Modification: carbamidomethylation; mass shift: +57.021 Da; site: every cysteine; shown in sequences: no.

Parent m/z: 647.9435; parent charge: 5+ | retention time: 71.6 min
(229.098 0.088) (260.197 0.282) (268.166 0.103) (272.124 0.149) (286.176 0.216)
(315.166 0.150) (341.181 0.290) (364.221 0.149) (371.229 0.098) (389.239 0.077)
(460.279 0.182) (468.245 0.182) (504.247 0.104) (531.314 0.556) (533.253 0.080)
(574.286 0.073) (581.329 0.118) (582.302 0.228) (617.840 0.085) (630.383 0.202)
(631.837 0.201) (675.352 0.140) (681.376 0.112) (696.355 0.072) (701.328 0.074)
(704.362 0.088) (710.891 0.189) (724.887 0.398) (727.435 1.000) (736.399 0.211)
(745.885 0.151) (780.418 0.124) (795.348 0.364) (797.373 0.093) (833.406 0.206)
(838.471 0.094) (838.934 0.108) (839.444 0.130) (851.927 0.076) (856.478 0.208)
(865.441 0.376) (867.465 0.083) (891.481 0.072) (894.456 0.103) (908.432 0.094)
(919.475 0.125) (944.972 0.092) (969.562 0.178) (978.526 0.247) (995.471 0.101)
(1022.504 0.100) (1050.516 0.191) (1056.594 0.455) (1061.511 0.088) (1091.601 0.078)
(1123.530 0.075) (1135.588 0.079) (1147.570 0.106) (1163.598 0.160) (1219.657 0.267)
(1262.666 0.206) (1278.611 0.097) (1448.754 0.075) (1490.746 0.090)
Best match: SVVLMSHLGRPDGVPMPDKYSLEPVAAELK
Estimated confidence: firm
Calculated monoisotopic mass: 3234.6781 Da; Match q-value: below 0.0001; Order taken from the database: S1-V3, L4-G13, P15-M16, P17-D18, L29-K30
Fragment annotation:
| m/z | ion |
|---|---|
| 229.098 | int(PM) |
| 260.197 | y2 |
| 268.166 | b3-H2O |
| 272.124 | int(DGV) |
| 286.176 | b3 |
| 341.181 | int(PDK) |
| 364.221 | y7++ |
| 371.229 | y3-H2O |
| 389.239 | y3 |
| 460.279 | y4 |
| 468.245 | int(PVAAE) |
| 504.247 | int(PDKY) |
| 531.314 | y5 |
| 581.329 | int(PVAAEL) |
| 630.383 | y6 |
| 675.352 | b13++ |
| 704.362 | int(PDKYSL) |
| 724.887 | b14++ |
| 727.435 | y7 |
| 780.418 | y14++ |
| 838.471 | y8-H2O |
| 838.934 | b16++ |
| 839.444 | y8-NH3 |
| 856.478 | y8 |
| 944.972 | b18++ |
| 969.562 | y9 |
| 1056.594 | y10 |
| 1219.657 | y11 |
Probably co-isolated: SNLLESVEVFR [z=2] - b3 315.166, y6 736.399, y7 865.441, y8 978.526, y9 1091.601

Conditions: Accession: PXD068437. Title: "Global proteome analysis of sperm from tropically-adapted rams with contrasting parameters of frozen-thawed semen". Organism(s): Ovis aries. Sample conditions: strain: hair sheep. Proteins were cut into peptides with trypsin. Note that the instrument was Q Exactive Plus.